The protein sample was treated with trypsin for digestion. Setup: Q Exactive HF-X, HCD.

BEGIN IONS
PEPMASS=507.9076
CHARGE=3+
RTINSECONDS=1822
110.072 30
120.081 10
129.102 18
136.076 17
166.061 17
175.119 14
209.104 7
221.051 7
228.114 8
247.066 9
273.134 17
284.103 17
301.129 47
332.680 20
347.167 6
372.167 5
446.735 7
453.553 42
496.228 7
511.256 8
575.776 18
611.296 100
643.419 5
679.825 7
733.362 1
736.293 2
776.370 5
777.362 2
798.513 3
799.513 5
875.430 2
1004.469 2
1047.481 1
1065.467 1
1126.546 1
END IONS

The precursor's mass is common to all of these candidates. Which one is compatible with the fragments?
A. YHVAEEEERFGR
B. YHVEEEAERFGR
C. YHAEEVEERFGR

YHAEEVEERFGR, choice C. The matched b and y ions number 5 for A, 5 for B and 9 for C.

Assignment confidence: almost certain, 99%
Peak annotations:
- imm H, 110.07
- imm F, 120.08
- imm Y, 136.08
- y1, 175.12
- int. HA, 209.10
- a2, 273.13
- b2, 301.13
- y5^2+, 332.68
- b3, 372.17
- y7^2+, 446.74
- y11^3+, 453.55
- y8^2+, 511.26
- y9^2+, 575.78
- y10^2+, 611.30
- y11^2+, 679.83
- y6-17, 776.37
- y7-17, 875.43